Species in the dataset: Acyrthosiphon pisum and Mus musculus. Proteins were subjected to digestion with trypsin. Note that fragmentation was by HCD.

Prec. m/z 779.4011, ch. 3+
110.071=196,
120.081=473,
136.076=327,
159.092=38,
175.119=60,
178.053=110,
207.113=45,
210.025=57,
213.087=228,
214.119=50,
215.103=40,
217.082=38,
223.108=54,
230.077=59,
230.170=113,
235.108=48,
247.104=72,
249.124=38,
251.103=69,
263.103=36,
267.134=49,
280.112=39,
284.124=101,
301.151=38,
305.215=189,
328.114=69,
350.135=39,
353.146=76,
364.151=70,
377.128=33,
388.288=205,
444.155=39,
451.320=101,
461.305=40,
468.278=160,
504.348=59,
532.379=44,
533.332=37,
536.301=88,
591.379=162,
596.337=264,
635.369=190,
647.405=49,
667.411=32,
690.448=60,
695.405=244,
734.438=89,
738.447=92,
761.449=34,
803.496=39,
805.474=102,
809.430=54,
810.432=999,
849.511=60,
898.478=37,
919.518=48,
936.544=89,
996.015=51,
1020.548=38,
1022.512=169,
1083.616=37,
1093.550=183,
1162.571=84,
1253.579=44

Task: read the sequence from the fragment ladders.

The precursor m/z of 779.4011 at charge 3+ translates to a neutral mass of 2335.181 Da.

y ions read from the C-terminal end; the starting point is water plus a proton (19.018):
y2 247.104: +228.086 = a gap that fits M + P, or N + N (order open)
y? 849.511: +602.407 = a stretch that the mass alone does not identify
y? 936.544: +87.033 = S
y? 1083.616: +147.072 = F
Spacing between the final y ion and MH+: 1252.57 = a stretch that the mass alone does not identify

b series, N-terminal residue first, counted from a proton (1.007):
b1 468.278: +467.271 = Y with the terminal +304.21
b2 596.337: +128.059 = Q
b3 695.405: +99.068 = V
b4 810.432: +115.027 = D
b6 1022.512: +212.080 = a gap that fits D + P (order open)
b7 1093.550: +71.038 = A
b8 1253.579: +160.029 = C(+57.02)

These steps get as far as [TMTpro]-YQVD(212.080 Da)AC[Carbamidomethyl]FS(602.407 Da)(228.086 Da), leaving the gaps open.

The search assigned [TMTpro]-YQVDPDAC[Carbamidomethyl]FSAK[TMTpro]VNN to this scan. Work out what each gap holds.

212.080 = PD (calculated 212.080)
602.407 = AK[TMTpro]V (calculated 602.408)
228.086 = NN (calculated 228.086)
Whole peptide: calculated 2335.176 Da, measured 2335.181.

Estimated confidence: 0.99
Assignments:
120.081,imm. F
136.076,imm. Y
207.113,internal-FS-28
213.087,internal-DP
214.119,internal-VN
215.103,internal-VD
230.077,y2-17
235.108,internal-FS
247.104,y2
284.124,internal-PDA
305.215,whole tag
328.114,internal-DPD
444.155,internal-PDAC[Carbamidomethyl]
468.278,b1
504.348,internal-AK[TMTpro]
532.379,internal-K[TMTpro]V
591.379,internal-SAK[TMTpro]
596.337,b2
667.411,a3
690.448,internal-SAK[TMTpro]V
695.405,b3
738.447,internal-FSAK[TMTpro]
761.449,y4-17
810.432,b4
849.511,y5
919.518,y6-17
936.544,y6
996.015,b12(2+)
1022.512,b6
1083.616,y7
1093.550,b7
1253.579,b8